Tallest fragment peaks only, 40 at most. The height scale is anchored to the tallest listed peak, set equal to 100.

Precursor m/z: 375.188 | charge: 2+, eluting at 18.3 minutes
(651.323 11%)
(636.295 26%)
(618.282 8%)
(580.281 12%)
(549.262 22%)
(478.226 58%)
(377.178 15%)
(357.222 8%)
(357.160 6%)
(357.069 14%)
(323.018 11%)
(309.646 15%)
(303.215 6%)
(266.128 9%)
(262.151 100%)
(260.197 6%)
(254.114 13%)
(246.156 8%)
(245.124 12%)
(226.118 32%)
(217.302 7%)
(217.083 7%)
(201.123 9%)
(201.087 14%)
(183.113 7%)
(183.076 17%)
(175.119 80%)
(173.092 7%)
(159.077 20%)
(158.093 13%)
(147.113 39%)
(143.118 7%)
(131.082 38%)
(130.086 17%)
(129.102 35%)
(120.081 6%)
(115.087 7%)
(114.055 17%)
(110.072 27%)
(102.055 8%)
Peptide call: TDSIGEK - low
Fragment annotation: 102.055 is Imm-E, 129.102 is y1-H2O, 130.086 is y1-NH3, 147.113 is y1, 217.083 is b2

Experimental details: Source species: Homo sapiens. Non-targeted proteomics of post-mortem brain tissue from Parkinson's disease patients with a GBA1 mutation, idiopathic Parkinson's disease patients and matched controls. The study asks how protein levels and pathways differ between these groups across five brain regions. Conditions of this sample: material: brain tissue; clinical group: control. The protease here was trypsin. Acquired on Q Exactive HF with HCD.